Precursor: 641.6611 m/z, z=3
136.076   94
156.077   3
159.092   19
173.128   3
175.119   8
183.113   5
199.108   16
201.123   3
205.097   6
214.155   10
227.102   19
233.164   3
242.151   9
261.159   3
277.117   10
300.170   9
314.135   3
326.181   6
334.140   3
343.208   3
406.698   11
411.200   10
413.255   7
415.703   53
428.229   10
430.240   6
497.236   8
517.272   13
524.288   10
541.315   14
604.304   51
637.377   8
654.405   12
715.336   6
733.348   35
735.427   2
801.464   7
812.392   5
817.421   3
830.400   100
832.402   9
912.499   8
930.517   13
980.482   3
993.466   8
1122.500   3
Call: QIWLLFEYPESSSPAR
Confidence in the match: almost certain, 99%
Elemental formula: C90H131N21O26 | Calculated monoisotopic mass: 1921.9574 Da | Share of listed intensity explained: 95% | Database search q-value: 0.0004 | Protein: Potassium voltage-gated channel subfamily A member 4 (Kcna4, Q61423) | Location: 293-308 | Protein's organism: Mus musculus | Precursor neutral mass: 1921.961 Da
Labelled peaks: Y immonium at 136.076, W immonium at 159.092, y1 at 175.119, internal-PE-CO at 199.108, a2 at 214.155, internal-PE at 227.102, internal-LF-CO at 233.164, b2 at 242.151, internal-LF at 261.159, internal-FE at 277.117, internal-IW at 300.170, internal-PES at 314.135, y3-NH3 at 326.181, y3 at 343.208, y8-H2O(2+) at 406.698, b3-NH3 at 411.200, internal-IWL at 413.255, y8(2+) at 415.703, b3 at 428.229, y4 at 430.240, y9(2+) at 497.236, y5 at 517.272, b4-NH3 at 524.288, b4 at 541.315, y6 at 604.304, b5-NH3 at 637.377, b5 at 654.405, y7-H2O at 715.336, y7 at 733.348, b6 at 801.464, y8-H2O at 812.392, y8 at 830.400, y14-H2O(2+) at 832.402, b7-H2O at 912.499, b7 at 930.517, y9 at 993.466, y10 at 1122.500

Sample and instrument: Material from Mus musculus was analysed. Conditions of this sample: material: brain. Peptides were produced with trypsin as the protease. MS used: Q Exactive.